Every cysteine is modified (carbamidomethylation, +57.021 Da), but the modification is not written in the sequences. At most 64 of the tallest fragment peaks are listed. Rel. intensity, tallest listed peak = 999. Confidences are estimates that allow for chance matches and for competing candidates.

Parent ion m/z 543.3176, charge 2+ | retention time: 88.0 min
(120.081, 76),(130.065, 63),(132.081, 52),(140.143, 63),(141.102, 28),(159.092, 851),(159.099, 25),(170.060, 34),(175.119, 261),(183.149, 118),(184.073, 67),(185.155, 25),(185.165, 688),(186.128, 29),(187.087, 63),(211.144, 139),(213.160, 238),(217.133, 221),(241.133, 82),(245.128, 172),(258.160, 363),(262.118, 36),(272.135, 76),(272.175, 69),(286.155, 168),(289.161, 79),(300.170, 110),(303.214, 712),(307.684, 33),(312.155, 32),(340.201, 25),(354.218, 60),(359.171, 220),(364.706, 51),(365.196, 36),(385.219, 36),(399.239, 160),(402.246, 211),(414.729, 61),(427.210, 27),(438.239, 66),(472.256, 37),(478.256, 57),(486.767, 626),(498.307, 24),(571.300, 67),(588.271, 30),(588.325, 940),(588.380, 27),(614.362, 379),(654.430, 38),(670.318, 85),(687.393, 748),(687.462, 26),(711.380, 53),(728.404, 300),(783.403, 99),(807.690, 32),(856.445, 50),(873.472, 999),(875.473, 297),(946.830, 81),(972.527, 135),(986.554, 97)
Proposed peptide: VLWVWLNR
Probability correct: 99%
Mods: none | Elemental formula: C54H80N14O10 | Calculated monoisotopic mass: 1084.6182 Da | Precursor mass error: +2.3 ppm | Explained intensity: 53% | Backbone bonds with an ion: 7 of 7 | From protein: Uncharacterized protein (A0A0F7SGZ5) | Stretches of unproven order: none
Identified fragments: 159.092 = immonium W | 175.119 = y1 | 185.165 = a2 | 213.160 = b2 | 272.135 = y2-17 | 272.175 = internal LW-28 | 286.155 = y4-17^2 | 289.161 = y2 | 300.170 = internal LW | 385.219 = y3-17 | 399.239 = b3 | 402.246 = y3 | 498.307 = b4 | 571.300 = y4-17 | 588.325 = y4 | 687.393 = y5 | 856.445 = y6-17 | 873.472 = y6 | 986.554 = y7

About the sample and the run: The sample was obtained from Phaffia rhodozyma. Experimental condition: strain: CBS 6938; genotype: wild type; material: cells; time: 12 h culture; extract: K-ε-GG ubiquitin remnant peptide enrichment. For digestion, trypsin was used. These are HCD spectra acquired on Q Exactive HF-X.